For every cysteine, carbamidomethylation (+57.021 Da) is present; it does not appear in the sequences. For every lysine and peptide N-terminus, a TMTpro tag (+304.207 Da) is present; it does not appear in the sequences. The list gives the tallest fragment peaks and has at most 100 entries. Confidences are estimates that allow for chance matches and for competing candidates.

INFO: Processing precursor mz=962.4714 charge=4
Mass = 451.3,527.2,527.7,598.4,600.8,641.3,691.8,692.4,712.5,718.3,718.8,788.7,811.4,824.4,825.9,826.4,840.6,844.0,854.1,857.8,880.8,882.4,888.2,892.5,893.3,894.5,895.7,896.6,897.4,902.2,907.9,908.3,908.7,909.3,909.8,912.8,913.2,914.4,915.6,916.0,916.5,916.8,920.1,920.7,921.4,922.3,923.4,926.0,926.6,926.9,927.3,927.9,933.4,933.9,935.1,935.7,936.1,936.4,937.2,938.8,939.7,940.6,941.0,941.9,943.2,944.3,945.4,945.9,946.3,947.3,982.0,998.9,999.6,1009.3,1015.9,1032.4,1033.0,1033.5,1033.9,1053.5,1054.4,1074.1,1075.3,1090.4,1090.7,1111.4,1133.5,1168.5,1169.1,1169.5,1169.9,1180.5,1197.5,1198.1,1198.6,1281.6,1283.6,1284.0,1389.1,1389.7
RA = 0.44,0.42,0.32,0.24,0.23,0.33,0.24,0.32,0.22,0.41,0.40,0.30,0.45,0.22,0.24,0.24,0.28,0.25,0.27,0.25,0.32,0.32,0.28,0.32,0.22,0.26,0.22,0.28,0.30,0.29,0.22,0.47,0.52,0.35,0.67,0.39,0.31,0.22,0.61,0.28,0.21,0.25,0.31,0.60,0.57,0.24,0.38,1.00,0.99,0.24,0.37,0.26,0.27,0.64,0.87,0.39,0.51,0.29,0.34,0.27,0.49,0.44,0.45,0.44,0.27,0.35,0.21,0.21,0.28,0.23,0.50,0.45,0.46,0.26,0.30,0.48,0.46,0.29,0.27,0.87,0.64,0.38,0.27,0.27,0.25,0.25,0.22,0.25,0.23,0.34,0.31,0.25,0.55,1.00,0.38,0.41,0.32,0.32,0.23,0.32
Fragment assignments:
y1 451.3
y2 598.4
y7++ 600.8
y3 712.5
b4 811.4
y4-NH3 824.4
y11++ 825.9
b15++ 892.5
b18++ 998.9
y16++ 1032.4
y6 or b7 1053.5
y18++ 1111.4
b8 1168.5
y19++ 1169.5
b21++ 1180.5
y20++ 1197.5
b9 1281.6
y22++ 1283.6
Suggested sequence: DFMIQGGDITAGDGTGGVSIYGETFPDENFK - 0.99
Chemical formula: C158[13C]14H258N36[15N]4O57S | Theoretical neutral mass: 3845.8591 Da | Explained intensity: 18% | Precursor neutral mass: 3845.856 Da

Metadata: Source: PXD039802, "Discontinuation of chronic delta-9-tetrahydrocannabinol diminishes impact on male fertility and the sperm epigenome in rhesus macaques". The biological source of the sample is Macaca mulatta. Sample details: run type: fraction series; material: seminal fluid; mixed conditions: pre-THC, moderate THC, heavy THC and post-discontinuation samples plus pooled reference. Cleaved with trypsin. Acquisition instrument: Orbitrap Fusion. Fragments were measured at unit resolution, so match them within 0.5 m/z.